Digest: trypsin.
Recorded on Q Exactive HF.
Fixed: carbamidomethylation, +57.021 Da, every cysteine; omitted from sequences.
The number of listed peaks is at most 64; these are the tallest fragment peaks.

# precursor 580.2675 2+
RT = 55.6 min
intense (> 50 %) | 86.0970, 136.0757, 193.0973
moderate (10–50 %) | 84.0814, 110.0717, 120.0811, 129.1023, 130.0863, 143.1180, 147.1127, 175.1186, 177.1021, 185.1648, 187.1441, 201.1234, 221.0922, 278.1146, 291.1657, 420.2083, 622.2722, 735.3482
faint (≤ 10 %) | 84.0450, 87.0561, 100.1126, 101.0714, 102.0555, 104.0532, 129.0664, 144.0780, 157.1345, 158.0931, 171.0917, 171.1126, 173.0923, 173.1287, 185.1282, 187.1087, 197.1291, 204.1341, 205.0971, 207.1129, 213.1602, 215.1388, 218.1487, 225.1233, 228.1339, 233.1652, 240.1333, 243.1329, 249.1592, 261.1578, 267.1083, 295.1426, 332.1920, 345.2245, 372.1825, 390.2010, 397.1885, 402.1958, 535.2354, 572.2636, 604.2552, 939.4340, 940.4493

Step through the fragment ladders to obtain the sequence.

Precursor: m/z 580.2675; charge: 2+; neutral mass: 1158.520 Da.

Here is the y series, read from the C-terminus and starting from water plus a proton (19.018):
y1 147.1127: +128.0949 = K
y2 204.1341: +57.0214 = G
y3 291.1657: +87.0316 = S
y4 420.2083: +129.0426 = E
y5 535.2354: +115.0271 = D
y6 622.2722: +87.0368 = S
y7 735.3482: +113.0760 = L/I
y9 939.4340: +204.0858 = a mass that would fit F + G
Difference between MH+ and the last y ion: 220.09 = a mass that would fit G + Y

The b series is read from the N-terminus and starts from a proton (1.007):
b2 221.0922: +220.0849 = a mass that would fit G + Y
b3 278.1146: +57.0224 = G

Joining the ladders at b 278.1146 and y 735.3482: 147.07 = F

Reading, N- to C-terminus: [220.0849]GFLSDESGK (unresolved stretches are given as masses). Mass does not tell L from I, so L stands for either.

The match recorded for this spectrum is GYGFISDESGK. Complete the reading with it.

GY weighs 220.085, for the gap of 220.0849.
Calculated mass 1158.519 Da; observed 1158.520 Da.

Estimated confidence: 99%
Fragment assignments: imm E-H2O at 84.05; imm K-NH3 at 84.08; imm L/I at 86.10; imm E at 102.06; imm F at 120.08; y1-H2O at 129.10; y1-NH3 at 130.09; imm Y at 136.08; y1 at 147.11; internal-IS-CO at 173.13; internal-GF-CO at 177.10; y2-NH3 at 187.11; a2 at 193.10; internal-IS at 201.12; y2 at 204.13; internal-GF at 205.10; b2 at 221.09; internal-FI-CO at 233.17; internal-FI at 261.16; b3 at 278.11; y3 at 291.17; y4-H2O at 402.20; y4 at 420.21; y5 at 535.24; y6-H2O at 604.26; y6 at 622.27; y7 at 735.35; y9 at 939.43; y9 iso1 at 940.45